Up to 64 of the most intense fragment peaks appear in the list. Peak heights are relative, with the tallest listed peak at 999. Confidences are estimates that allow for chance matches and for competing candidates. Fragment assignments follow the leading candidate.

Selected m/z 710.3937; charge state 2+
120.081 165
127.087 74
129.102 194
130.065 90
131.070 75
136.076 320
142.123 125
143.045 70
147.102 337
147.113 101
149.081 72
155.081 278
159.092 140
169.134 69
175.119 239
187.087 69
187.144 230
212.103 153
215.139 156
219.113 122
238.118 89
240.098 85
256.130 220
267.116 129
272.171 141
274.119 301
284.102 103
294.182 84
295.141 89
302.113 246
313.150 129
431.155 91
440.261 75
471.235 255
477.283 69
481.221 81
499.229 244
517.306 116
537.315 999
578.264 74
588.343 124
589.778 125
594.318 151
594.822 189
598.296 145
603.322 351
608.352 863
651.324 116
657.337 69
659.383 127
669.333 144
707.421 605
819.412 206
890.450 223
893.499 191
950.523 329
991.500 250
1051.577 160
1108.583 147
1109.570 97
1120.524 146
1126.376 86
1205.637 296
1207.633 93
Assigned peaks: 175.119 (y1); 272.171 (y2); 440.261 (y4); 537.315 (y5); 608.352 (y6); 707.421 (y7); 893.499 (y8); 950.523 (y9); 1051.577 (y10); 1108.583 (y11); 1205.637 (y12); 603.322 (y12^2+); 215.139 (b2); 594.318 (y12-H2O^2+); 294.182 (b3-H2O); 187.144 (a2); 127.087 (PG-CO internal); 155.081 (PG internal); 238.118 (TPG-H2O internal); 256.130 (TPG internal); 313.150 (PGTG internal); 499.229 (PGTGW internal); 598.296 (PGTGWV internal); 159.092 (immonium W); 594.822 (y12-H2O^2+ isotope)
Hits: {"LTPGTGWVAPPAPR": "firm, 99%"}
Molecular formula: C66H102N18O17 | Theoretical neutral mass: 1418.7670 Da | Precursor mass error: +4.1 ppm | Explained intensity: 55% | Measured neutral mass: 1418.773 Da | Residues whose order the peaks leave open: L1-T2, P11-A12

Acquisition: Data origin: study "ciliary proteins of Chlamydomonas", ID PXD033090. Derived from Chlamydomonas reinhardtii. The study asks how different transition zone proteins control the protein composition of cilia in Chlamydomonas reinhardtii. Cilia were isolated from wild type and three transition zone mutants (tctn1, cep290, nphp4) and profiled by label-free proteomics. Proteins were cut into peptides with trypsin. Data were collected with HCD fragmentation on Q Exactive HF.